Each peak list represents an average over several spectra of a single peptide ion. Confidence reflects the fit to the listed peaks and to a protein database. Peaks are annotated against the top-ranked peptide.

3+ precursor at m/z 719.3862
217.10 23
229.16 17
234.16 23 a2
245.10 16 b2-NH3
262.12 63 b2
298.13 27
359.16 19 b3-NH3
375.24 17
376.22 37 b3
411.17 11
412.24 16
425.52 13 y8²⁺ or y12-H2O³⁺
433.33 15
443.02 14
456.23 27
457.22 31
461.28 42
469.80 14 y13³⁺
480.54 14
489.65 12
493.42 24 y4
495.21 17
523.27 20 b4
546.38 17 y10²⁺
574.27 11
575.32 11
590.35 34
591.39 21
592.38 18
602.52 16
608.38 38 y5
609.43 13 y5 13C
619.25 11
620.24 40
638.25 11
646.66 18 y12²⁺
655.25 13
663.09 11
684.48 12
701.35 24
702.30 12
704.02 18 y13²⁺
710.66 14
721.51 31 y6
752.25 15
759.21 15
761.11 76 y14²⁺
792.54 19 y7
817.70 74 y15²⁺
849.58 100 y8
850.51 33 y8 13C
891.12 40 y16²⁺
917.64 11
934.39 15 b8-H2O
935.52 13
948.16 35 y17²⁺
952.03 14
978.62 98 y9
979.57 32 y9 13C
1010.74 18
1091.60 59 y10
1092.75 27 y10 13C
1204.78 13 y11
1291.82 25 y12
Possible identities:
#1 FNNFINDSLLEGAIDAL[+6.0201]KR: 99%
PTMs: a heavy SILAC label on L17
Elemental formula: C90[13C]6H152N26O30
Calculated monoisotopic mass: 2155.1369 Da
Order not shown by the fragments: F1-N2, A16-R19

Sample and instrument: Source species: Escherichia coli. Fragmentation = HCD. Fragment m/z values are accurate only to about 0.5.